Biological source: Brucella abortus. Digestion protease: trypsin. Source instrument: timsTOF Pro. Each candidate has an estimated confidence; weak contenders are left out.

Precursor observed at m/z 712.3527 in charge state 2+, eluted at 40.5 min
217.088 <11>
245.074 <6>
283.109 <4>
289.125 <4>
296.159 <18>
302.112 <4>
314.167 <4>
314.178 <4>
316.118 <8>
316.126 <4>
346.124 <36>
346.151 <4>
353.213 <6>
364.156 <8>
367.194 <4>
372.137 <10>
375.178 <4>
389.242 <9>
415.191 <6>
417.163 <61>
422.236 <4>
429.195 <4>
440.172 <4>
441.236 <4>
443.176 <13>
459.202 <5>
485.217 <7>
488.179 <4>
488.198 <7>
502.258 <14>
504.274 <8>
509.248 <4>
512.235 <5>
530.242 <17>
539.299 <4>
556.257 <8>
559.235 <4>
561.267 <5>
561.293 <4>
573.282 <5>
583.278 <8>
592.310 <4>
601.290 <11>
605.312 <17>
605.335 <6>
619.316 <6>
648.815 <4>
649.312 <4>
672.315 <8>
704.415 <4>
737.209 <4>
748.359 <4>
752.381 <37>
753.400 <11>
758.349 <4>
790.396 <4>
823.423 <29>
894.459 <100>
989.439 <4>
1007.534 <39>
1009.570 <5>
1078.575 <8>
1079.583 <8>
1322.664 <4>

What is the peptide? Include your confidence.
TDEALAAFTDLEK
Probability correct: 0.99

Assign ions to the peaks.
y3 = 389.242, y4 = 504.274, y5 = 605.312, y6 = 752.381, y7 = 823.423, y8 = 894.459, y9 = 1007.534, y10 = 1078.575, y12 = 1322.664, b3 = 346.124, b4 = 417.163, b5 = 530.242, b6 = 601.290, b7 = 672.315, b5-H2O = 512.235, b6-H2O = 583.278, DEAL internal = 429.195, y10 13C = 1079.583

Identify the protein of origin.
Ancillary SecYEG translocon subunit (BruAb1_0400, Q57EY7), residues 74 to 86.

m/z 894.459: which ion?
m/z 894.459 is labelled y8, which refers to the last 8 residues (AAFTDLEK), charge 1+.